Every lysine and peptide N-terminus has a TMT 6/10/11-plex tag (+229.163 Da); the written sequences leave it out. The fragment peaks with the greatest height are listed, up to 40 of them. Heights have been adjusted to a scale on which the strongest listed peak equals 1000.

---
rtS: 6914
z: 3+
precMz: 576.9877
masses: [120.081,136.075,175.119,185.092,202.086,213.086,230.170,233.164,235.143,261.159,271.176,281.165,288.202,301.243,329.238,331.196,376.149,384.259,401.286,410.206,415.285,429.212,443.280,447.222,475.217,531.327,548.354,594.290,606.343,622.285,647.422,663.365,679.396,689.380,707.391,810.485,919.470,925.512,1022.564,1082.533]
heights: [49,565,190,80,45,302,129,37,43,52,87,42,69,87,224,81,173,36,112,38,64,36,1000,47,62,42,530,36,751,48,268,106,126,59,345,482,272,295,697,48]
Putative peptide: VNYTPDYVFLLR
Confidence: firm
Elemental formula: C80[13C]4H126N17[15N]O21 | Precursor error: -2.1 ppm | Matched intensity: 94% | Backbone bonds with an ion: 11 of 11 | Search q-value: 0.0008 | Protein: Clathrin heavy chain (Chc, P29742) | Position in protein: 509-520 | Species: Drosophila melanogaster | Order not shown by the fragments: none
Peak assignments:
120.081  imm. F
136.075  imm. Y
175.119  y1
185.092  int PD-CO
213.086  int PD
230.170  whole tag
233.164  int FL-CO
261.159  int FL
271.176  y2-NH3
288.202  y2
301.243  a1
329.238  b1
376.149  int PDY
384.259  y3-NH3
401.286  y3
410.206  int YVF
415.285  a2
443.280  b2
475.217  int PDYV
531.327  y4-NH3
548.354  y4
606.343  b3
622.285  int PDYVF
647.422  y5
679.396  a4
689.380  b4-H2O
707.391  b4
810.485  y6
919.470  b6
925.512  y7
1022.564  y8
1082.533  b7

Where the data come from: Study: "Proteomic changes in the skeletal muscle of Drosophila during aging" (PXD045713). Material from Drosophila melanogaster was analysed. Experimental condition: run type: fraction series; strain: w1118; material: thorax (skeletal muscle), male; mixed conditions: age 1 week and 8 weeks; fraction: 4. The digesting enzyme was trypsin. Precursors were fragmented using HCD; instrument: Orbitrap Fusion.